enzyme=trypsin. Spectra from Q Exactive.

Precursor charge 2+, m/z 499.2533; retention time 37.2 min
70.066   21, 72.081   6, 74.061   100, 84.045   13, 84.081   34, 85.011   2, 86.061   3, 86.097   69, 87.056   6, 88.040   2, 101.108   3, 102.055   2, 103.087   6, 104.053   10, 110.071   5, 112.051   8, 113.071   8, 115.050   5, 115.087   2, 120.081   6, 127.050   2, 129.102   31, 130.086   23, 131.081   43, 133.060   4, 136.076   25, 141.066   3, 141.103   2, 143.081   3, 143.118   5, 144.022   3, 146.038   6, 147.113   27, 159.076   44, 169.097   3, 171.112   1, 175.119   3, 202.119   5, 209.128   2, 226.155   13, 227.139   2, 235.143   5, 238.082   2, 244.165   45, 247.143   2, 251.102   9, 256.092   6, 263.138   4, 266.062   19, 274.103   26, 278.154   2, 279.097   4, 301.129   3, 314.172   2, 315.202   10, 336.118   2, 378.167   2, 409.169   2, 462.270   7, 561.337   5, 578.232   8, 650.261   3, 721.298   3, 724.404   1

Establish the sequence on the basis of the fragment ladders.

With m/z 499.2533 and charge 2+, the precursor has a neutral mass of 996.492 Da.

y ions read from the C-terminal end; the starting point is water plus a proton (19.018):
y1 147.113: +128.095 = K
y2 244.165: +97.052 = P
y3 315.202: +71.037 = A
y4 462.270: +147.068 = F
y5 561.337: +99.067 = V
y6 724.404: +163.067 = Y
Last y ion to MH+: 273.10 = a gap (could be S + W, in either order)

The b series goes from the N-terminus, and its starting value is a proton (1.007):
b2 159.076: +158.069 = a gap (could be A + S, or G + T, in either order)
b3 274.103: +115.027 = D

Putting the steps together: {158.069}DYVFAPK. This is not a full sequence.

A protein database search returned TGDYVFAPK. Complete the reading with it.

158.069: TG, 158.069 by calculation
Calculated mass 996.492 Da; observed 996.492 Da.

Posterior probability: 99%
Labelled peaks:
70.066  imm(P)
72.081  imm(V)
74.061  a1
84.081  imm(K-NH3)
88.040  imm(D)
101.108  imm(K)
120.081  imm(F)
129.102  y1-H2O
130.086  y1-NH3
131.081  a2
136.076  imm(Y)
141.066  b2-H2O
141.103  internal AP-CO
147.113  y1
159.076  b2
169.097  internal AP
226.155  y2-H2O
227.139  y2-NH3
235.143  internal YV-CO
244.165  y2
247.143  internal VF
251.102  internal DY-CO
256.092  b3-H2O
263.138  internal YV
274.103  b3
279.097  internal DY
315.202  y3
336.118  internal GDY
378.167  internal DYV
462.270  y4
561.337  y5
724.404  y6